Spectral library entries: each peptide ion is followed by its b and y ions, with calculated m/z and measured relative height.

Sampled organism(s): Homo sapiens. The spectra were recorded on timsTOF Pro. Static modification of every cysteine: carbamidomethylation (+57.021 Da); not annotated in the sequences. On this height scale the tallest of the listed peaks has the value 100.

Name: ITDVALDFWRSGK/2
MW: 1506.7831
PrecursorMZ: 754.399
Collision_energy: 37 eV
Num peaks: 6
215.139 70 b2
780.415 70 y6
895.442 70 y7
1008.526 91 y8
1079.563 100 y9
1394.706 87 y12

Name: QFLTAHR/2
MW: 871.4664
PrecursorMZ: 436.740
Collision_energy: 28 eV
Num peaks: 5
383.215 100 y3
484.263 87 y4
561.303 44 b5
597.347 76 y5
744.415 51 y6

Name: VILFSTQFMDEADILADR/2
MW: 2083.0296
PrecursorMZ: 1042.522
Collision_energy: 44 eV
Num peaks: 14
290.146 52 y2
326.244 39 b3
361.183 84 y3
474.267 100 y4
587.351 50 y5
702.378 67 y6
773.415 64 y7
789.451 70 b7
1017.485 49 y9
1148.525 18 y10
1182.586 49 b10
1295.594 50 y11
1524.700 32 y13
1611.732 31 y14

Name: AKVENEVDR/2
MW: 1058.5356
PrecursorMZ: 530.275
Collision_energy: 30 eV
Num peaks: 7
299.208 12 b3
518.257 23 y4
632.300 100 y5
671.336 41 b6
761.342 97 y6
860.411 62 y7
885.431 42 b8

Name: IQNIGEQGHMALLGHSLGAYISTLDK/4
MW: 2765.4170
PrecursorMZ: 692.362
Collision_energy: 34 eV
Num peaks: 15
375.224 78 y3
563.304 81 y5
676.388 52 y6
681.357 61 y13 2+
737.899 78 y14 2+
794.441 42 y15 2+
829.959 100 y16 2+
839.451 50 y7
895.479 60 y17 2+
967.509 54 y9
1056.549 48 y20 2+
1080.594 30 y10
1102.568 84 b21 2+
1149.581 27 y22 2+
1167.626 35 y11

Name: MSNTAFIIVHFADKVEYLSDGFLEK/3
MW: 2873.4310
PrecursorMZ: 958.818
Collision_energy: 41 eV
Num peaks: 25
333.123 16 b3
389.239 67 y3
434.170 43 b4
505.208 51 b5
593.329 40 y5
652.276 60 b6
708.356 84 y6
724.356 100 b13 2+
765.360 72 b7
795.388 39 y7
807.406 77 y14 2+
837.937 94 b15 2+
878.444 29 b8
908.472 35 y8
949.470 49 y16 2+
999.004 68 y17 2+
1040.532 65 b18 2+
1055.546 51 y18 2+
1112.088 7 y19 2+
1141.562 26 b20 2+
1185.623 74 y20 2+
1221.141 54 y21 2+
1271.665 63 y22 2+
1364.670 38 b24 2+
1372.203 80 y24 2+

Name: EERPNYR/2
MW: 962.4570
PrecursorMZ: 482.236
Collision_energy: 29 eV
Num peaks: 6
338.182 71 y2
415.194 53 b3
452.225 56 y3
549.278 100 y4
626.289 66 b5
789.353 17 b6

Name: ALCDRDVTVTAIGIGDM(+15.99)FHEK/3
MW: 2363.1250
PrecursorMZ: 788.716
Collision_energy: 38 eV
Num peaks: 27
440.187 75 y7 2+
466.219 100 b8 2+
496.729 84 y8 2+
525.240 52 y9 2+
560.283 22 y4
566.277 94 b10 2+
581.782 60 y10 2+
601.795 62 b11 2+
686.848 72 b13 2+
731.314 57 b6
771.901 62 b15 2+
817.416 48 y15 2+
822.345 33 y6
830.383 37 b7
879.367 42 y7
931.430 81 b8
976.466 25 b18 2+
1030.499 92 b9
1049.472 94 y9
1090.509 46 y19 2+
1131.546 27 b10
1162.556 38 y10
1202.583 40 b11
1233.593 51 y11
1315.667 60 b12
1334.641 77 y12
1372.689 23 b13

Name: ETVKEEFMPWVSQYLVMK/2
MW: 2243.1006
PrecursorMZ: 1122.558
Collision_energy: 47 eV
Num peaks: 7
278.153 86 y2
587.304 89 b5
716.346 87 b6
863.415 100 b7
868.460 61 y7
994.455 93 b8
1250.660 88 y10

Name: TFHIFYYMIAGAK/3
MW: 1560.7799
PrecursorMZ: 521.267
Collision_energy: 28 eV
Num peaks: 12
346.208 100 y4
386.182 56 b3
459.293 67 y5
499.266 64 b4
590.333 97 y6
644.315 45 b10 2+
646.335 50 b5
753.396 74 y7
809.398 62 b6
916.460 48 y8
972.461 38 b7
1103.502 45 b8

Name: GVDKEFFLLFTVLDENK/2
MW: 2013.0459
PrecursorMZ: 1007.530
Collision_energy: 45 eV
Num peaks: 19
272.124 54 b3
390.198 42 y3
400.219 85 b4
505.225 91 y4
529.262 80 b5
618.309 99 y5
676.330 100 b6
717.378 21 y6
818.425 73 y7
823.398 57 b7
936.483 92 b8
965.494 37 y8
1049.567 35 b9
1078.578 47 y9
1191.662 70 y10
1196.635 31 b10
1338.730 33 y11
1485.799 49 y12
1509.835 38 b13